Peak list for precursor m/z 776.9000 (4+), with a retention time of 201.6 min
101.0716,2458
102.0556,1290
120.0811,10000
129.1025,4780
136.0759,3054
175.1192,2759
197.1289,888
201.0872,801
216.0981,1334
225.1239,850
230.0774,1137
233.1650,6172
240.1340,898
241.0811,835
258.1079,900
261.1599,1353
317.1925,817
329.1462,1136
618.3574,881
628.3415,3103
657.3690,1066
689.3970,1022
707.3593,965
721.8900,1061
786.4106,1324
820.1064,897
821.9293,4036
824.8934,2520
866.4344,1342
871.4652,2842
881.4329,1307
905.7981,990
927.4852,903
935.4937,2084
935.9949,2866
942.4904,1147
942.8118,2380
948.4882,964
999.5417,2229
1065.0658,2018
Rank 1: FLQEEAEKMKQVAEEAARLSVAAQEAAR selected as M+1
ID confidence: favoured
Runners-up: FLQ[Deamidated]EEAEKMKQVAEEAARLSVAAQEAAR (outside chance)
The 1 Da shift has two readings: isotope or deamidation.
Neutral mass: 3103.571 Da (M+1 peak)
What each peak is (first sequence): imm Q at 101.0716, imm E at 102.0556, imm F at 120.0811, y1 at 175.1192, int(EA) at 201.0872, a2 at 233.1650, int(QE) at 258.1079, b2 at 261.1599, y3 at 317.1925, int(AQE) at 329.1462, y13²⁺ at 657.3690, y14²⁺ at 721.8900, y15²⁺ at 786.4106, y16²⁺ at 821.9293, y17²⁺ at 871.4652, y25³⁺ at 905.7981, y18²⁺ at 935.4937, y18²⁺ M+1 at 935.9949, y26³⁺ at 948.4882, y19²⁺ at 999.5417, y20²⁺ at 1065.0658

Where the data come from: The sample was obtained from Homo sapiens. Recorded for this sample: material: peripheral blood mononuclear cells; treatment: inflammatory stimulation plus dexamethasone; extract: nuclear proteins; method: Q Exactive LC-MS/MS. Cleaved with trypsin. The peptide ions were fragmented by HCD.